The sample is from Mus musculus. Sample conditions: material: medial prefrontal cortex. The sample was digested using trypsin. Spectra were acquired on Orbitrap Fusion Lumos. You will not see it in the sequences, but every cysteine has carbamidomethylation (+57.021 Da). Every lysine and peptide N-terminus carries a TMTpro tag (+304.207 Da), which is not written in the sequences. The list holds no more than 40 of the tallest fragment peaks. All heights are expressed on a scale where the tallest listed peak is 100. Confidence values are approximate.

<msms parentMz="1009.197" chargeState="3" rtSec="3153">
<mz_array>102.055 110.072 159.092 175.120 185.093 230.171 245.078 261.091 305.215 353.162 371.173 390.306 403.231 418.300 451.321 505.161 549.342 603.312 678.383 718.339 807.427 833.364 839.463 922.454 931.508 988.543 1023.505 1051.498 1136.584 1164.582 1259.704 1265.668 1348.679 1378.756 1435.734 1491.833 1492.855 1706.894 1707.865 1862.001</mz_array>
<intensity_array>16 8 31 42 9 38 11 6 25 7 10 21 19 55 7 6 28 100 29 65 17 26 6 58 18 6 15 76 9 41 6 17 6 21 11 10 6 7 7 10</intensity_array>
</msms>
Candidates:
1. LMEEDELPSWIIKDDAEVER - 99%
Modified residues: only the fixed ones
Elemental formula: C121[13C]14H215N27[15N]4O44S
Calculated mass: 3024.5611 Da
Backbone bonds with an ion: 16 of 19
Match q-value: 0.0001
Precursor neutral mass: 3024.569 Da
Order taken from the database: P8-S9, A16-E17, V18-E19
Ion assignments: 175.120: y1 +R, 403.231: y3 +VE, 603.312: y5 +AE, 718.339: y6 +D, 833.364: y7 +D, 1265.668: y8 +K, 1378.756: y9 +I, 1491.833: y10 +I, 839.463: y11^2+ +W, 1862.001: y13 +PS, 931.508: y13^2+, 418.300: b1 +L, 549.342: b2 +M, 678.383: b3 +E, 807.427: b4 +E, 922.454: b5 +D, 1051.498: b6 +E, 1164.582: b7 +L, 1348.679: b9 +PS, 390.306: a1, 1023.505: a6, 1136.584: a7, 185.093: int(PS), 245.078: int(ED), 261.091: int(ME), 353.162: int(PSW-H2O), 371.173: int(PSW), 505.161: int(MEED), 102.055: E immonium, 159.092: W immonium, 305.215: tag ion